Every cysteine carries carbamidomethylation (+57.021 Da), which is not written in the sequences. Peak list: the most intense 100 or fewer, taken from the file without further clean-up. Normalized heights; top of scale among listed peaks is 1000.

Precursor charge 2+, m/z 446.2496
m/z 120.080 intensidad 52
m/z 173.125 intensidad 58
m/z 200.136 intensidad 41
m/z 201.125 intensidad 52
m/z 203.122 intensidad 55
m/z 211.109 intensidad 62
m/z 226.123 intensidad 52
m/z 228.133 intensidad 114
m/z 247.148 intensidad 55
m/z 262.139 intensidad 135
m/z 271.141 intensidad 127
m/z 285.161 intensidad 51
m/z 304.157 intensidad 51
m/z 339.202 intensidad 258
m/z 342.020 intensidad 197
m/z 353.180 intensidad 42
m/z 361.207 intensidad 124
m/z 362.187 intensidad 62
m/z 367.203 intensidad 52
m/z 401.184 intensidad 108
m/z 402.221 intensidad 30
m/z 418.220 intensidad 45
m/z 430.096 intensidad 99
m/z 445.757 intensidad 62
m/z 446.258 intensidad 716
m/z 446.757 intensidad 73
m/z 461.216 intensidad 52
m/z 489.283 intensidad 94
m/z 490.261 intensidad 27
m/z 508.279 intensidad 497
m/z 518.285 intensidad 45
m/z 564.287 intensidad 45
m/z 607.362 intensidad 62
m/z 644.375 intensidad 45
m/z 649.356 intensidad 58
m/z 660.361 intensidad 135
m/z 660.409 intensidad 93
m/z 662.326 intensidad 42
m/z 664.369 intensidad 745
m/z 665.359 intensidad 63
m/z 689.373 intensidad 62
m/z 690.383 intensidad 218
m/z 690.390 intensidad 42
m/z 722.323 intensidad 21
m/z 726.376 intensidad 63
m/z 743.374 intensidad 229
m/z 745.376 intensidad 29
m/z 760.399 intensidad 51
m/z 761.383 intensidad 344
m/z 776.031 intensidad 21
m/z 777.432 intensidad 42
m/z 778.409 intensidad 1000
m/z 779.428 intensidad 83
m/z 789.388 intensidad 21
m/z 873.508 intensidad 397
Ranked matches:
- INGVFVDK - firm, 99%
Modified residues: none
Chemical formula: C41H66N10O12
Theoretical neutral mass: 890.4862 Da
Precursor mass error: -1.7 ppm
Taxon: Mus musculus
Neutral mass: 890.485 Da
Peak annotations: 262.139 [y2 +DK] | 361.207 [y3 +V] | 508.279 [y4 +F] | 664.369 [y6 +GV] | 778.409 [y7 +N] | 228.133 [b2 +IN] | 285.161 [b3 +G] | 745.376 [b7] | 490.261 [y4-18] | 760.399 [y7-18] | 761.383 [y7-17] | 211.109 [b2-17] | 367.203 [b4-17] | 200.136 [a2] | 271.141 [internal NGV] | 120.080 [F immonium]

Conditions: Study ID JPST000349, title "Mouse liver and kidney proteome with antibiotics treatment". The sample derives from Mus musculus. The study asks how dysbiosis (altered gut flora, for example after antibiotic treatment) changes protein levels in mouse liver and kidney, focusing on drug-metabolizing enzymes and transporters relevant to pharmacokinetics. The peptides result from digestion with trypsin. Measurements were performed with TripleTOF 5600 as the instrument.